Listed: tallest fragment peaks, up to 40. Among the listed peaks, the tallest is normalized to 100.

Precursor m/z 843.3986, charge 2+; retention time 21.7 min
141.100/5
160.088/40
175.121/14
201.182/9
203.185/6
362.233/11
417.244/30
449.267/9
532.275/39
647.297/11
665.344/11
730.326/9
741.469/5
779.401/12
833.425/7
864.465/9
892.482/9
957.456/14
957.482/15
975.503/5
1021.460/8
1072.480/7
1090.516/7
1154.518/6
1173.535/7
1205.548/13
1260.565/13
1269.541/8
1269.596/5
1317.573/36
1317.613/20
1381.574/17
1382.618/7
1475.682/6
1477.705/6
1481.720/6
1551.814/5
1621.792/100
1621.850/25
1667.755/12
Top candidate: (+304.21)-GSTDNLM(+15.99)DDIER
Confidence: very high
Molecular formula: C60[13C]7H112N19[15N]O28S; Theoretical neutral mass: 1684.7881 Da; Error: -3.2 ppm; Share of listed intensity explained: 36%; Stretches of unproven order: T3-D4, N5-L6
Identified fragments:
  532.275 y4
  417.244 y3
  175.121 y1
  957.456 y8-CH4SO
  1260.565 y11-CH4SO
  665.344 b4
  647.297 y5
  362.233 b1
  892.482 b6
  864.465 a6
  449.267 b2
  1269.541 b9
  1021.460 y8
  1382.618 b10
  1173.535 y10-CH4SO
  1154.518 b8
  975.503 b7-CH4SO

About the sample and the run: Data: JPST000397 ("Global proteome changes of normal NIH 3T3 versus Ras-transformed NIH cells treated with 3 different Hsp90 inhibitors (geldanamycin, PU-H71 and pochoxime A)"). The analysed material came from Mus musculus. Sample details: material: cultured fibroblast cells; time: 24 h treatment; medium: DMEM with 10% fetal bovine serum; mixed in run: normal NIH-3T3 and Ras-transformed NIH-3T3 cells treated with vehicle (DMSO), geldanamycin, PU-H71 or pochoxime A. The protease used was trypsin. Instrument: TripleTOF 5600.